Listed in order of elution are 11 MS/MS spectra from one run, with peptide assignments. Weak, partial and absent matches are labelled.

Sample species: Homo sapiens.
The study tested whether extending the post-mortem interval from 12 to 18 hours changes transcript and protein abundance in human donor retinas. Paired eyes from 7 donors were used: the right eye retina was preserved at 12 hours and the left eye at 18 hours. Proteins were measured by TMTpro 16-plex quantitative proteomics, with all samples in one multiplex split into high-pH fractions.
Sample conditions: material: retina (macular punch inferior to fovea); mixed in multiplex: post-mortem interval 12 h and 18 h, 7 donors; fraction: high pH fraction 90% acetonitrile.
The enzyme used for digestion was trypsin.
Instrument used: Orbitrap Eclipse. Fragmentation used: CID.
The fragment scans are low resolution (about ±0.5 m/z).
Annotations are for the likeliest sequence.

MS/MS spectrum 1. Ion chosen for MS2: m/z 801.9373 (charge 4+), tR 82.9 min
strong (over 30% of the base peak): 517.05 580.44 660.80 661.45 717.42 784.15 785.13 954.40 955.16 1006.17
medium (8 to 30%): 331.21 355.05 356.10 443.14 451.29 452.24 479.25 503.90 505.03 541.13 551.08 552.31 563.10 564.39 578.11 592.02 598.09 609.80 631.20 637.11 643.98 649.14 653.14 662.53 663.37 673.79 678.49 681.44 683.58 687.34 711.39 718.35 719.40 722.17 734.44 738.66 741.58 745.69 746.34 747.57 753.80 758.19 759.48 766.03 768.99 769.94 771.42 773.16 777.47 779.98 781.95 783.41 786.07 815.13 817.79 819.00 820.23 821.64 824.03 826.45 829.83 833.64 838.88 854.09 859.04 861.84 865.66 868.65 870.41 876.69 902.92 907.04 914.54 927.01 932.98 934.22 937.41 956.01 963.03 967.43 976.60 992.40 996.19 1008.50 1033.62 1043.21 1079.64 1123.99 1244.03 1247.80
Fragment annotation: {"451.29": "y1 +K[TMTpro]", "564.39": "y2 +I", "661.45": "y3 +P", "954.40": "y16^2", "717.42": "b6", "517.05": "b9^2 +PAF", "1043.21": "b19^2", "452.24": "y1 iso1", "662.53": "y3 iso1", "718.35": "b6 iso1"}
Sequences that fit:
1. [TMTpro]-AGGAGVPAFYTPTGYGTLVQEGGSPIK[TMTpro] selected as M+1 (high)
Modifications: a TMTpro tag on the N-terminus and a TMTpro tag on K27
Monoisotopic mass: 3202.7160 Da
Explained intensity: 19%
Backbone bonds with an ion: 7 of 26
From protein: Succinyl-CoA:3-ketoacid coenzyme A transferase 1, mitochondrial (OXCT1, P55809)
Stretches of unproven order: A1-V6, P7-F9, Y10-T11, P12-V19, Q20-S24

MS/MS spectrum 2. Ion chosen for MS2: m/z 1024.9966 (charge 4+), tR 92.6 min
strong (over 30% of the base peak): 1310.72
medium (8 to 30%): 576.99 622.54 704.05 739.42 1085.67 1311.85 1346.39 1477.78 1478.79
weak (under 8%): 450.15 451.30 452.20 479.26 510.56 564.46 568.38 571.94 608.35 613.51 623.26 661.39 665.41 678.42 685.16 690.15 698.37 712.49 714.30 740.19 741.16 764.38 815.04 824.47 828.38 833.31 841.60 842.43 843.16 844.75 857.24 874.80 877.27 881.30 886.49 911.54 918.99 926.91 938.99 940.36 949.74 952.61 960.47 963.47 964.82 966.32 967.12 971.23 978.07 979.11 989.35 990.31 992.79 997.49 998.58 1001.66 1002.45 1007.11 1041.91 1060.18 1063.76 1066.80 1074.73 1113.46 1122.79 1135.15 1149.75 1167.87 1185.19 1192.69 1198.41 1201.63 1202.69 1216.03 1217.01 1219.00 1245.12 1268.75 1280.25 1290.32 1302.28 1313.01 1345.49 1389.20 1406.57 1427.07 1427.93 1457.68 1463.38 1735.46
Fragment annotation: {"564.46": "y2 +LK[TMTpro]", "678.42": "y3 +N", "841.60": "y4 +Y", "1201.63": "y7 +C[Carbamidomethyl]SI", "1001.66": "y15^2", "479.26": "b2 +[TMTpro]-SS", "665.41": "b3 +W", "764.38": "b4 +V", "911.54": "b5 +M[Oxidation]", "622.54": "b8^2 +TC[Carbamidomethyl]A", "1406.57": "b9 +Y", "704.05": "b9^2", "1477.78": "b10 +A", "739.42": "b10^2", "842.43": "y4 iso1", "1478.79": "b10 iso1"}
Sequences that fit:
1. [TMTpro]-SSWVM[Oxidation]TC[Carbamidomethyl]AYAPSGNYVAC[Carbamidomethyl]GGLDNIC[Carbamidomethyl]SIYNLK[TMTpro] selected as M+1 (moderate)
2. [TMTpro]-SSWVM[Oxidation]TC[Carbamidomethyl]AYAPSGNYVAC[Carbamidomethyl]GGLDN[Deamidated]IC[Carbamidomethyl]SIYNLK[TMTpro] (very low)

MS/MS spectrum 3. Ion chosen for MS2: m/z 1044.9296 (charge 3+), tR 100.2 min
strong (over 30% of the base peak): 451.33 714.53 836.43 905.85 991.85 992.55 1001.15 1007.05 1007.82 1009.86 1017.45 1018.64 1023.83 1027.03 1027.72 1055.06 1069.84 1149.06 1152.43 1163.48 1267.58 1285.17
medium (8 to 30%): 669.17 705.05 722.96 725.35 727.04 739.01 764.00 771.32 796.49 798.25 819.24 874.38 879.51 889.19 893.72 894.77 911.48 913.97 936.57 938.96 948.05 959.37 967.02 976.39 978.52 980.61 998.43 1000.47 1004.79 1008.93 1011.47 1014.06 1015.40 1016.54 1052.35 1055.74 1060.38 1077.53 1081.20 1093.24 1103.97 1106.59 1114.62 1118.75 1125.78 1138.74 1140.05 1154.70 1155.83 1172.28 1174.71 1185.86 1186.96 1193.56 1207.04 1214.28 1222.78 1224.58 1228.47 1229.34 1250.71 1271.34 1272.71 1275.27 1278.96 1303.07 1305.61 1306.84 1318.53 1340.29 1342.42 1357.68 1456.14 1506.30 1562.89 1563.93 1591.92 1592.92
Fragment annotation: {"451.33": "y1 +K[TMTpro]", "1591.92": "y11", "796.49": "y11^2", "1278.96": "y20^2", "1055.74": "b7", "714.53": "b10^2 +PM[Oxidation]Q", "911.48": "b14^2", "976.39": "b15^2 +E", "1163.48": "b18^2 +VFE", "1228.47": "b19^2 +E", "1285.17": "b20^2 +L", "1592.92": "y11 iso1"}
Sequences that fit:
1. [TMTpro]-DRIPGIVPM[Oxidation]QIPSPEVFEELIK[TMTpro] selected as M+1 (high)
2. [TMTpro]-DRIP[Oxidation]GIVPMQIPSPEVFEELIK[TMTpro] selected as M+1 (very low)
These differ only in where the modification sits.
Modifications: a TMTpro tag on the N-terminus, oxidation on M9 and a TMTpro tag on K22
Monoisotopic mass: 3130.7597 Da
Explained intensity: 14%
Backbone bonds with an ion: 10 of 21
From protein: Retinol-binding protein 3 (RBP3, P10745)
Stretches of unproven order: D1-R2, I3-V7, P8-Q10, P12-P14, V16-E18

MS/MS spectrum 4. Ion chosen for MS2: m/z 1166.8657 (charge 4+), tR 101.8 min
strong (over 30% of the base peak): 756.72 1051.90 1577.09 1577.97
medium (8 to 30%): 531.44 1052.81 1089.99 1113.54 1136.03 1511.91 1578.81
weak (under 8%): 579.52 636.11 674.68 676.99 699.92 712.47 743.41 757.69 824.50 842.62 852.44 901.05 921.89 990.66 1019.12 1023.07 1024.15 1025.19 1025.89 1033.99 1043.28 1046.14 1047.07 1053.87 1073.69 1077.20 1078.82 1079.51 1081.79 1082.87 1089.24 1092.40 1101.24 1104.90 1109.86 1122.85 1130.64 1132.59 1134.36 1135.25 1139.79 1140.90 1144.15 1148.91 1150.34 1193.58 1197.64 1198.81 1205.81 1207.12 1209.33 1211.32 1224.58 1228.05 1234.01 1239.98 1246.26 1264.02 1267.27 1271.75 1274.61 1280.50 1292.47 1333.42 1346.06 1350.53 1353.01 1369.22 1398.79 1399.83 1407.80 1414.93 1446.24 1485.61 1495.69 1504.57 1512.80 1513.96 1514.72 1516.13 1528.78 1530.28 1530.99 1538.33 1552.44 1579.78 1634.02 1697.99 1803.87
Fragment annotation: {"1136.03": "y16^2", "1528.78": "y24^2", "1577.09": "y25^2 +P", "1051.90": "y25^3", "1634.02": "y26^2 +L", "1089.99": "y26^3", "531.44": "b2 +[TMTpro]-II", "842.62": "b5 +PTL", "1398.79": "b10", "1511.91": "b11 +L", "756.72": "b11^2", "1077.20": "b18^2", "1246.26": "b21^2 +QLP", "1399.83": "b10 iso1", "1512.80": "b11 iso1"}
Sequences that fit:
1. [TMTpro]-IIPTLEEGLQLPSPTATSQLPLESDAVEC[Carbamidomethyl]LN[Deamidated]YQHYK[TMTpro] (low)
2. [TMTpro]-IIPTLEEGLQLPSPTATSQLPLESDAVEC[Carbamidomethyl]LNYQ[Deamidated]HYK[TMTpro] (very low)
These differ only in where the modification sits.

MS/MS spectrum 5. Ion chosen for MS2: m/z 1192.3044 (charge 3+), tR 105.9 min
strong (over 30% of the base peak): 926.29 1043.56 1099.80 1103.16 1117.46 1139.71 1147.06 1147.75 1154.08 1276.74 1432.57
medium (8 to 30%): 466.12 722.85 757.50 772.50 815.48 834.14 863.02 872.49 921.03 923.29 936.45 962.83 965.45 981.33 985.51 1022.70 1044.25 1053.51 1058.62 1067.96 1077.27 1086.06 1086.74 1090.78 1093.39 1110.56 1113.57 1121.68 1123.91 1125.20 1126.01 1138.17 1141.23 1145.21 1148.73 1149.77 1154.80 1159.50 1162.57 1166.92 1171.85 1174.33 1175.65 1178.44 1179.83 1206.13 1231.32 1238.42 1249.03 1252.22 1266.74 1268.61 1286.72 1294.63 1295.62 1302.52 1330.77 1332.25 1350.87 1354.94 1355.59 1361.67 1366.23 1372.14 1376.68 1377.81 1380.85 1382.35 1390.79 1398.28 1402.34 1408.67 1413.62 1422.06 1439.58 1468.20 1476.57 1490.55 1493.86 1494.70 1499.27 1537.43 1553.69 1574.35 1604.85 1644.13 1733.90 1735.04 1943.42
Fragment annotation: {"815.48": "y7", "1376.68": "y12", "1604.85": "y14 +DL", "1733.90": "y15 +E", "1402.34": "y24^2", "772.50": "b5", "1043.56": "b16^2", "1099.80": "b17^2 +L", "1231.32": "b19^2 +YV", "1295.62": "b20^2 +E", "1380.85": "b22^2 +GL", "1493.86": "b24^2 +PE", "985.51": "y9 or y17^2"}
Sequences that fit:
1. [TMTpro]-GPVTIPYPLFQ[Deamidated]SHVEDLYVEGLPEGIPFR (low)

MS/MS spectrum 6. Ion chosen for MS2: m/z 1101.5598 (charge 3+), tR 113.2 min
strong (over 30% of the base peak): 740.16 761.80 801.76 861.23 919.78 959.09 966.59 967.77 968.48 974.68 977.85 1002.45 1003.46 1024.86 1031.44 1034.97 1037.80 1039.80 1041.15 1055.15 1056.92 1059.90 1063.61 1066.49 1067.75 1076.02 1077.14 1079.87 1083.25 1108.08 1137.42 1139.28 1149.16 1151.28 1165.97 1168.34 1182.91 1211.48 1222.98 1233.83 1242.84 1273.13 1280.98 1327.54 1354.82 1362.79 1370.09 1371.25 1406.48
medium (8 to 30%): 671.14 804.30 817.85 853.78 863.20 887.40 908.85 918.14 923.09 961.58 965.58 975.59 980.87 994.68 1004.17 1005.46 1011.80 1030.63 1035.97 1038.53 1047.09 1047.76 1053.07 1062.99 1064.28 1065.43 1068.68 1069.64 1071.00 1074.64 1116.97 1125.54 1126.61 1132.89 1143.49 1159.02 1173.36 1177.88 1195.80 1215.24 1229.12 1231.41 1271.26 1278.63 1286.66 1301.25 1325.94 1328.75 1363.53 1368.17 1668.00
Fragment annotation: {"1024.86": "y10", "1354.82": "y13 +C[Carbamidomethyl]GI", "1668.00": "y16 +SII", "967.77": "y18^2 +HE", "1406.48": "y25^2", "918.14": "b13^2", "1083.25": "b16^2 +IC[Carbamidomethyl]G", "1233.83": "b19^2 +ITS", "974.68": "b6 or b14^2"}
Sequences that fit:
1. [TMTpro]-ADQELIC[Carbamidomethyl]FSHESIIC[Carbamidomethyl]GITSVAFSLSGR selected as M+1 (very low)

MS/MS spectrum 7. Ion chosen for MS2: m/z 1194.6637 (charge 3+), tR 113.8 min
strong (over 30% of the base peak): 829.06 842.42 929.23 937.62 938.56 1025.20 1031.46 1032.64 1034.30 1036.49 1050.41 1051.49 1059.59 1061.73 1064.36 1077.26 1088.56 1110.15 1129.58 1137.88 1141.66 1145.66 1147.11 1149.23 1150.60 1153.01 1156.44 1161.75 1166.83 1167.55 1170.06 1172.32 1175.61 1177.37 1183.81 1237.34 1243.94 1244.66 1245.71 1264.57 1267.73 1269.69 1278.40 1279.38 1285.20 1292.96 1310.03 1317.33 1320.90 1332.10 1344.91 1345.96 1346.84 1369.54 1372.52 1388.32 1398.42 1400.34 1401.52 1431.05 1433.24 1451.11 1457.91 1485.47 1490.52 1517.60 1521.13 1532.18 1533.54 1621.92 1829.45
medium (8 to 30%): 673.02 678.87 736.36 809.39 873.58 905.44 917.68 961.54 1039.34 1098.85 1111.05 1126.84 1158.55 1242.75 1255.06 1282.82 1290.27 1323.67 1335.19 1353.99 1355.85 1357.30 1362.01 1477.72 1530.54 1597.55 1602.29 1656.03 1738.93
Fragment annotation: {"736.36": "y4", "937.62": "y6 +SN", "1269.69": "y9 +C[Carbamidomethyl]TA", "1170.06": "y19^2", "1243.94": "b9", "1344.91": "b10 +T", "673.02": "b10^2", "1126.84": "b8-H2O", "1357.30": "b23-H2O^2", "1656.03": "y13 or a13"}
Sequences that fit:
1. [TMTpro]-VLSTLNVLVTPELLETGVEC[Carbamidomethyl]TASNDLGK[TMTpro] selected as M+1 (moderate)

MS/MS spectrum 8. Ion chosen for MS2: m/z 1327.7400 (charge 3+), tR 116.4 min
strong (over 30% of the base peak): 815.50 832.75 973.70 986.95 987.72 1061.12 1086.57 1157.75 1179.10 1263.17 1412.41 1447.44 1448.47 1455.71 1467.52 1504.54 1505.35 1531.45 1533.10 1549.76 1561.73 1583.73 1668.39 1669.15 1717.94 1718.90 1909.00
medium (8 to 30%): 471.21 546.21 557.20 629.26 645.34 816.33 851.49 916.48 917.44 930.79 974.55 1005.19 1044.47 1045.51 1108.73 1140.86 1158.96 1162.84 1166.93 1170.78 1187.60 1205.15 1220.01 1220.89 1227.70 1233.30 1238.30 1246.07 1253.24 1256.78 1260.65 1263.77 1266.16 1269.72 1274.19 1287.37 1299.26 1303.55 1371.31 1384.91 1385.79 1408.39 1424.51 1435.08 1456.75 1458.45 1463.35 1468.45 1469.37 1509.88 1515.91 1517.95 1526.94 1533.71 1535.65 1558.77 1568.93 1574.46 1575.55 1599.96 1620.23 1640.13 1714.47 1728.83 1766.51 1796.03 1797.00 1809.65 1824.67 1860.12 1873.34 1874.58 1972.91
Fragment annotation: {"546.21": "y6", "645.34": "y7 +V", "815.50": "y9 +GL", "916.48": "y10 +T", "1086.57": "y12 +LG", "1157.75": "y13 +A", "1256.78": "y14 +V", "1384.91": "y16 +GA", "1455.71": "y17 +A", "1526.94": "y18 +A", "1640.13": "y19 +L", "1044.47": "b7", "1517.95": "b11", "987.72": "b15^2", "1227.70": "b20^2", "1263.17": "b21^2 +A", "1412.41": "b25^2", "1533.10": "b28^2 +ALG", "1583.73": "b29^2 +T", "1668.39": "b31^2 +GL", "1717.94": "b32^2 +V", "1796.03": "b34^2 +GV", "1824.67": "b35^2 +G", "1860.12": "b36^2 +A", "1509.88": "y18-NH3", "1574.46": "b29-H2O^2", "973.70": "y11 or b6", "1504.54": "y32^2 or b27^2", "816.33": "y9 iso1", "1456.75": "y17 iso1"}
Sequences that fit:
1. [TMTpro]-HLGTFLAPSC[Carbamidomethyl]Q[Deamidated]FPVLPQAALAAGAVALGTGLVGVGASR selected as M+1 (low)
2. [TMTpro]-HLGTFLAPSC[Carbamidomethyl]QFPVLPQ[Deamidated]AALAAGAVALGTGLVGVGASR selected as M+1 (very low)
From protein: Rod outer segment membrane protein 1 (ROM1, Q03395)

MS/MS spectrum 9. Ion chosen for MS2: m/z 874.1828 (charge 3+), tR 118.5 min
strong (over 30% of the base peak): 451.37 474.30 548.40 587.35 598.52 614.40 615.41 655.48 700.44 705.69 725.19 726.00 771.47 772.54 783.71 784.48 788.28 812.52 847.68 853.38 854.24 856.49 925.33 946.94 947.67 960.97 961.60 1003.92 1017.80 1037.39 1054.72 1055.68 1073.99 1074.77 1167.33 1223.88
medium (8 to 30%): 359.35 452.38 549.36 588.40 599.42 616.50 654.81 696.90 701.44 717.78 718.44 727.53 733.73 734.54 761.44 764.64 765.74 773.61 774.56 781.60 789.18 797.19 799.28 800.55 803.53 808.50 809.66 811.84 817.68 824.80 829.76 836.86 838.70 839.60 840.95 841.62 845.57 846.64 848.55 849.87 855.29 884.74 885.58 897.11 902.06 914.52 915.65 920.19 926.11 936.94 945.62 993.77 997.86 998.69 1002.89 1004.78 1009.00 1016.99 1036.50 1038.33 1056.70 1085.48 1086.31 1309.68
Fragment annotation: no assignments
Sequences that fit: no reliable match

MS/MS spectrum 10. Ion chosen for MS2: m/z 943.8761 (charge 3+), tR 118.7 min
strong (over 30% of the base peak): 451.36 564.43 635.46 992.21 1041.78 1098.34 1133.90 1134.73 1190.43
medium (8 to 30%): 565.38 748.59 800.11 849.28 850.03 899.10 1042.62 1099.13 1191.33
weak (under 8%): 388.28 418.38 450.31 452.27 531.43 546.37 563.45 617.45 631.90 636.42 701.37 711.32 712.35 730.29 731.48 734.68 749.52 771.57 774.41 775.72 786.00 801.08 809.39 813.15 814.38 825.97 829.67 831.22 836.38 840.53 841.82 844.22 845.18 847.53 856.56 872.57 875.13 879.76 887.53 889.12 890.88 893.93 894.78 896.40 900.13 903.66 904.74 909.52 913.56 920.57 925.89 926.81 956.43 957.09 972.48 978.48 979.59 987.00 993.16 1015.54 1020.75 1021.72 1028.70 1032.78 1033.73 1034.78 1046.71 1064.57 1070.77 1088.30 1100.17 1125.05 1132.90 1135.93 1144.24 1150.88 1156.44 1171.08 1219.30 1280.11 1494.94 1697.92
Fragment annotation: {"451.36": "y1 +K[TMTpro]", "564.43": "y2 +I", "635.46": "y3 +A", "748.59": "y4 +L", "847.53": "y5 +V", "1033.73": "y7 +DA", "1132.90": "y8 +V", "418.38": "b1 +[TMTpro]-I", "531.43": "b2 +I", "872.57": "b6", "800.11": "b12^2", "1697.92": "b13 +V", "849.28": "b13^2", "899.10": "b14^2 +V", "992.21": "b16^2 +DA", "1041.78": "b17^2 +V", "1098.34": "b18^2 +L", "1133.90": "b19^2 +A", "1190.43": "b20^2 +I", "617.45": "y3-H2O", "452.27": "y1 iso1", "565.38": "y2 iso1", "636.42": "y3 iso1", "749.52": "y4 iso1", "1034.78": "y7 iso1"}
Sequences that fit:
1. [TMTpro]-IIGINGDFFAN[Deamidated]MVVDAVLAIK[TMTpro] (low)
2. [TMTpro]-IIGIN[Deamidated]GDFFANMVVDAVLAIK[TMTpro] (very low)
These differ only in where the modification sits.

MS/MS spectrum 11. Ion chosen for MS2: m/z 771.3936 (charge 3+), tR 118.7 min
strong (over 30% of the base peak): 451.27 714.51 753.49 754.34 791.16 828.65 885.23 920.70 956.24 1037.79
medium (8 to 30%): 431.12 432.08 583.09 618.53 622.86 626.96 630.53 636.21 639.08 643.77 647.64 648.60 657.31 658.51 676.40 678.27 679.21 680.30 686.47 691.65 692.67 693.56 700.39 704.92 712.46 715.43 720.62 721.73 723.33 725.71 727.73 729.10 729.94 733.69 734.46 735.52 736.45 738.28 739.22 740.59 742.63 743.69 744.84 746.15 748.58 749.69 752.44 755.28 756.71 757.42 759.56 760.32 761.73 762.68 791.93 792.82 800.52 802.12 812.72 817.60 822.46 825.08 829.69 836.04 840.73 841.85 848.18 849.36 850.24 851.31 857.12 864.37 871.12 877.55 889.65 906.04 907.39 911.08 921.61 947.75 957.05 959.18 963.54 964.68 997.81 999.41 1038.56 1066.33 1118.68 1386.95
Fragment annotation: {"657.31": "y6", "714.51": "y7 +G", "999.41": "y10 +ATL", "828.65": "b13^2", "885.23": "b14^2 +L", "920.70": "b15^2 +A", "956.24": "b16^2 +A", "1037.79": "b17^2 +Y", "1066.33": "b18^2 +G", "791.16": "b12-H2O^2", "715.43": "y7 iso1"}
Sequences that fit:
1. [TMTpro]-LAAC[Carbamidomethyl]FLDSMATLGLAAYGY (low)